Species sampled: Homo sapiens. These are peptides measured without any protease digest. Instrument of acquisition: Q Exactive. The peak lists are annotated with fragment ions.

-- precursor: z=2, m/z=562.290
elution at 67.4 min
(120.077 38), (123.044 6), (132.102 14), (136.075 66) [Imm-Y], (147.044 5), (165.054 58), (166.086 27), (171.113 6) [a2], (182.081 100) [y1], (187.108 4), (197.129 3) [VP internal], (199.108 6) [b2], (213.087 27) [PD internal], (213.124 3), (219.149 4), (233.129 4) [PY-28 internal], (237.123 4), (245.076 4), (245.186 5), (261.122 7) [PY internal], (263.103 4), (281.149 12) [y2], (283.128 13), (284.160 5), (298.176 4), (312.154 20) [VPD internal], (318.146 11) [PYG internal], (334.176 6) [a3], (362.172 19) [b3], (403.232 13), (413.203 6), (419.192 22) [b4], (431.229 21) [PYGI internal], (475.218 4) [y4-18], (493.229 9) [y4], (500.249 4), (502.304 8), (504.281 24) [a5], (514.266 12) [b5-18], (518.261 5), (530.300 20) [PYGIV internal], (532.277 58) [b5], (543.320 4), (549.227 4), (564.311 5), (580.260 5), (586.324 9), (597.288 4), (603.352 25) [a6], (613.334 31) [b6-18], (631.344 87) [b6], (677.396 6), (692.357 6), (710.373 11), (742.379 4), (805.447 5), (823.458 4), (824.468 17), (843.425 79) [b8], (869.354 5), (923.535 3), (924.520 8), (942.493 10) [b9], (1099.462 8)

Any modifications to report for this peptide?
The answer is no.

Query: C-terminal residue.
It is tyrosine (Y).

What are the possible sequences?
1. TPYGIVPDVY: 0.99

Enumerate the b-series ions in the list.
b2, b3, b4, b5, b6, b8 and b9.

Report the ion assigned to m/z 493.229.
m/z 493.229 = y4; the last 4 residues (PDVY), charge 1+.

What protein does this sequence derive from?
Dual specificity protein phosphatase 14 (DUSP14, O95147), residues 176 to 185.

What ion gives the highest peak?
m/z 182.081 is y1: the last residue (Y), charge 1+.